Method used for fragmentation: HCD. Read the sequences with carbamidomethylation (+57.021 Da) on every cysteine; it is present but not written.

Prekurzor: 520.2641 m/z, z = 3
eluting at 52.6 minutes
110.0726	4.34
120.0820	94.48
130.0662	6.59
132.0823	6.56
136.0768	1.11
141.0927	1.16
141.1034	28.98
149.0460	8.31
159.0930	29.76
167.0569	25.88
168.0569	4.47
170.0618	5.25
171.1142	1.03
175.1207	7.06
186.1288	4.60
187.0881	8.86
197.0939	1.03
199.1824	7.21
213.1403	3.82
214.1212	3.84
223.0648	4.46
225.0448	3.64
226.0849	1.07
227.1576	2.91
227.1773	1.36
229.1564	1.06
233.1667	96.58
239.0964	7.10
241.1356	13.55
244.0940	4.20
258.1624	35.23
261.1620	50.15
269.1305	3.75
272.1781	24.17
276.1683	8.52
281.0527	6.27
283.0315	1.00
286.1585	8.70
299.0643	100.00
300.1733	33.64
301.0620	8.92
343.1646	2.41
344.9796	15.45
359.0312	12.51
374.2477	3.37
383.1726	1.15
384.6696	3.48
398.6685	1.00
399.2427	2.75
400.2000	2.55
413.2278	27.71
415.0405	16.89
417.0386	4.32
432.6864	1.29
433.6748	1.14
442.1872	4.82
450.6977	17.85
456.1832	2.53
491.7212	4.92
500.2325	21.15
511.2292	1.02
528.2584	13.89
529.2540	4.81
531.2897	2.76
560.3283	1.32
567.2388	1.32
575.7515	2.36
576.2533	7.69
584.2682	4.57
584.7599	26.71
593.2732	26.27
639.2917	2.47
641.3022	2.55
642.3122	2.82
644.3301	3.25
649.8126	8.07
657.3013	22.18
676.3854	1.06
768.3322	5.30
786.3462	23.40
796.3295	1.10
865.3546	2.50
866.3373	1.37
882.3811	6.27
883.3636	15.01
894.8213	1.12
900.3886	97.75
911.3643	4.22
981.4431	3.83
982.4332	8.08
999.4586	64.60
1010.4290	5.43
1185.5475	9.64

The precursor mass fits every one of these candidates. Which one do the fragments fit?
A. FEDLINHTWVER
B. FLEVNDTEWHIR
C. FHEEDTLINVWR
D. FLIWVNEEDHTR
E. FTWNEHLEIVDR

FLIWVNEEDHTR, listed as D. Matched b and y ions stand at 1 for A, 3 for B, 1 for C, 17 for D and 1 for E.

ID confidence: confident, 99%
Fragment assignments: {"immonium H": 110.0726, "immonium F": 120.0820, "immonium W": 159.0930, "y1": 175.1207, "int(LI-CO)": 199.1824, "int(VN)": 214.1212, "int(NE-H2O)": 226.0849, "int(LI)": 227.1773, "a2": 233.1667, "int(NE)": 244.0940, "int(WV-CO)": 258.1624, "b2": 261.1620, "int(IW-CO)": 272.1781, "y2": 276.1683, "int(WV)": 286.1585, "int(IW)": 300.1733, "int(VNE)": 343.1646, "b3": 374.2477, "y6-H2O++": 384.6696, "int(IWV)": 399.2427, "int(WVN)": 400.2000, "y3": 413.2278, "y7-NH3++": 442.1872, "y7++": 450.6977, "y8-NH3++": 491.7212, "y8++": 500.2325, "y4-NH3": 511.2292, "y4": 528.2584, "b4": 560.3283, "y9-H2O++": 584.2682, "y9-NH3++": 584.7599, "y9++": 593.2732, "y5-H2O": 639.2917, "y10-NH3++": 641.3022, "b10++": 642.3122, "y10++": 649.8126, "y5": 657.3013, "y6-H2O": 768.3322, "y6": 786.3462, "y7-H2O": 882.3811, "y7-NH3": 883.3636, "y7": 900.3886, "y8-H2O": 981.4431, "y8-NH3": 982.4332, "y8": 999.4586, "y9": 1185.5475}